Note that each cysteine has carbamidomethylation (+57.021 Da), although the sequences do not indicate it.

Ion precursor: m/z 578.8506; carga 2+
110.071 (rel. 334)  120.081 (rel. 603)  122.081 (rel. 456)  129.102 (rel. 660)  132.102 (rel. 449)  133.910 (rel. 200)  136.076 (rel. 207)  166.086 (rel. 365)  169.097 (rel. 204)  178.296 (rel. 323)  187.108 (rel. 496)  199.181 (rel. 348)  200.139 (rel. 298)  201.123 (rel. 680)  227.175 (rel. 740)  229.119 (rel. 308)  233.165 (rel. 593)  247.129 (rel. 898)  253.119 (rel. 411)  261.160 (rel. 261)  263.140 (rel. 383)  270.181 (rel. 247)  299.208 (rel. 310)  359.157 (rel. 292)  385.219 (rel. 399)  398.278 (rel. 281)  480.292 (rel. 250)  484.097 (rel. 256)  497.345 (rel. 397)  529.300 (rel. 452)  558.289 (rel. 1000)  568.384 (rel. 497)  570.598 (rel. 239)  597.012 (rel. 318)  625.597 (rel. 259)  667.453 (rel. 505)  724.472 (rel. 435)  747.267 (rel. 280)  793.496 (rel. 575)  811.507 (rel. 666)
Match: KGIVVAVGSVDL - very high
Modified residues: none; Error: +0.3 ppm; Cleavages seen: 9 of 11; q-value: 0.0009; Taxon: Caenorhabditis elegans; Measured neutral mass: 1155.687 Da
Fragment assignments:
247.13 y2
811.51 b9
793.50 b9-H2O
667.45 b7
568.38 b6
132.10 y1
724.47 b8
497.35 b5
299.21 b3
229.12 y2-H2O
359.16 internal-GSVD
398.28 b4
270.18 internal-GIV
169.10 b2-NH3

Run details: Taxon: Caenorhabditis elegans. The sample: strain: syp-4::ha(ie29); gfp::cosa-1(meIs8); genotype: HA-tagged SYP-4, GFP-tagged COSA-1; material: meiotic nuclei from germline; time: young adult (48 hours after L1); medium: peptone-enriched nematode growth medium with E. coli OP50; treatment: bait: anti-HA antibody (SYP-4::HA); extract: anti-HA immunoprecipitation, in-gel digestion. Cleavage enzyme: chymotrypsin.